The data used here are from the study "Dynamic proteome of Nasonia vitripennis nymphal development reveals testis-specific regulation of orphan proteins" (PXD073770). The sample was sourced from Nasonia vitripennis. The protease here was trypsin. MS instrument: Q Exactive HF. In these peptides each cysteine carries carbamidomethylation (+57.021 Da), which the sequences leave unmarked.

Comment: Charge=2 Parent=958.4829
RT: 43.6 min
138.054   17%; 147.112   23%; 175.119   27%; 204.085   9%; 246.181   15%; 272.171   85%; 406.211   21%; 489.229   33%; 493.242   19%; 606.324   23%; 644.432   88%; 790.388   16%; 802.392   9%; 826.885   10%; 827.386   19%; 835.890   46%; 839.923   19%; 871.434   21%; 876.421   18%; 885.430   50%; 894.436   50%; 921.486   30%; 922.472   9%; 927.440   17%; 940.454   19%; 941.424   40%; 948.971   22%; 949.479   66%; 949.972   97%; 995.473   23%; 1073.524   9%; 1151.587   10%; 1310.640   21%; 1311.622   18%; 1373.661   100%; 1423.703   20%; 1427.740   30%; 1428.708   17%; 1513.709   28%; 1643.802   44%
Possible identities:
1. KGSTDYIRPYELSCVK (99%)
Chemical formula: C84H134N22O27S
Mass error: +0.2 ppm
Intensity explained: 54%
Bonds covered: 10 of 15
From protein: Proteasome subunit beta (100121398, A0A7M7G7V8)
Residues: 219-234
Protein's organism: Nasonia vitripennis
Residues the ladder does not order: G2-S3, T4-D5, Y6-I7, P9-E11
Peak labels: {"147.11": "y1", "246.18": "y2", "406.21": "y3", "493.24": "y4", "606.32": "y5", "995.47": "y8", "1151.59": "y9", "1427.74": "y11", "1643.80": "y13", "894.44": "y15^2", "489.23": "b5", "921.49": "b8", "1310.64": "b11", "1423.70": "b12", "835.89": "b14^2", "885.43": "b15^2", "826.89": "b14-H2O^2", "827.39": "b14-NH3^2", "876.42": "b15-H2O^2", "949.48": "prec-H2O^2", "949.97": "prec-NH3^2"}